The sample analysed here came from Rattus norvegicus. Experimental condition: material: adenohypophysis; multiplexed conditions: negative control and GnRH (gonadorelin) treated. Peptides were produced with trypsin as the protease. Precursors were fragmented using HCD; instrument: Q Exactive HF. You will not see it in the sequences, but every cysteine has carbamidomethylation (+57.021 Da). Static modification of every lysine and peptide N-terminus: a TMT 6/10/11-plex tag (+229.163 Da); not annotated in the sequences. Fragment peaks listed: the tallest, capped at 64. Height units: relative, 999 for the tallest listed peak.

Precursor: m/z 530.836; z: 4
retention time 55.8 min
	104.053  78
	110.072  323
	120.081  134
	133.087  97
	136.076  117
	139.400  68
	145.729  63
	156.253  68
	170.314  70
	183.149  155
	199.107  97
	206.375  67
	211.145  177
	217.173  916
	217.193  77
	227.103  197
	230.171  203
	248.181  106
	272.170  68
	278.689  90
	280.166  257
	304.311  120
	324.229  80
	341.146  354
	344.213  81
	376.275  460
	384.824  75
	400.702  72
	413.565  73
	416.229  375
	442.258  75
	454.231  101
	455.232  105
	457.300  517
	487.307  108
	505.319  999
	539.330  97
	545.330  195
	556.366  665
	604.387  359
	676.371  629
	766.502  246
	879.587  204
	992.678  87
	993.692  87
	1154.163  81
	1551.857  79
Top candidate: NLVPLLLAPENLVEK
Estimated probability: 99%
Formula: C93[13C]8H172N20[15N]2O26
Calculated monoisotopic mass: 2119.3022 Da
Share of listed intensity explained: 46%
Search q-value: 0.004
Measured neutral mass: 2119.315 Da
Matched peaks:
	104.053  78 [unknown]
	110.072  323 [unknown]
	120.081  134 [unknown]
	133.087  97 [unknown]
	136.076  117 [unknown]
	139.400  68 [unknown]
	145.729  63 [unknown]
	156.253  68 [unknown]
	170.314  70 [unknown]
	183.149  155 [unknown]
	199.107  97 [unknown]
	206.375  67 [unknown]
	211.145  177 [unknown]
	217.173  916 [unknown]
	217.193  77 [unknown]
	227.103  197 [unknown]
	230.171  203 [whole tag]
	248.181  106 [unknown]
	272.170  68 [unknown]
	278.689  90 [unknown]
	280.166  257 [unknown]
	304.311  120 [unknown]
	324.229  80 [int. PLL]
	341.146  354 [int. PEN]
	344.213  81 [b1]
	376.275  460 [y1]
	384.824  75 [unknown]
	400.702  72 [unknown]
	413.565  73 [unknown]
	416.229  375 [unknown]
	442.258  75 [unknown]
	454.231  101 [int. PENL]
	455.232  105 [unknown]
	457.300  517 [b2]
	487.307  108 [y2-H2O]
	505.319  999 [y2]
	539.330  97 [unknown]
	545.330  195 [unknown]
	556.366  665 [b3]
	604.387  359 [y3]
	676.371  629 [unknown]
	766.502  246 [b5]
	879.587  204 [b6]
	992.678  87 [b7]
	993.692  87 [unknown]
	1154.163  81 [unknown]
	1551.857  79 [unknown]